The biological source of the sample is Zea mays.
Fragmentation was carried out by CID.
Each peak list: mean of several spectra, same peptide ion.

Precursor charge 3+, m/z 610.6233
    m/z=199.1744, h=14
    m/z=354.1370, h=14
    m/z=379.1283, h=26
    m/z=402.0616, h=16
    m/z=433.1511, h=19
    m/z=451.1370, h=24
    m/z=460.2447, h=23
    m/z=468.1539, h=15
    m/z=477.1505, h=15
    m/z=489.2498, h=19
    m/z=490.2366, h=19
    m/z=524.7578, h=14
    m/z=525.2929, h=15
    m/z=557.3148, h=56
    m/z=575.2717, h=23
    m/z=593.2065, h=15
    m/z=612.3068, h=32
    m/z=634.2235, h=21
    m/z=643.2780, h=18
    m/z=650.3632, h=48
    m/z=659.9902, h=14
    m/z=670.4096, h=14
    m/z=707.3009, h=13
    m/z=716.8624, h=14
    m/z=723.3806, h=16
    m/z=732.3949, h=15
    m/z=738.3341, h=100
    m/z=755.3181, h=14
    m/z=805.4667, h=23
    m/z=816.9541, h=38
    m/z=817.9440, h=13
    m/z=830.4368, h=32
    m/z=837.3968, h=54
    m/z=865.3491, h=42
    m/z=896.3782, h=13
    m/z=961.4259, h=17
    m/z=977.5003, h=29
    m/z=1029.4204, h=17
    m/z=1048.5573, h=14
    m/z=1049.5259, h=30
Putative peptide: TSLAAN[Deamidated]GYDVVYDIN[Deamidated]GR
Chance of being right: 0.90
Other contenders: none
Monoisotopic mass: 1828.8479 Da
Assigned peaks:
y4 460.2447
y5 575.2717
y6 738.3341
y7 837.3968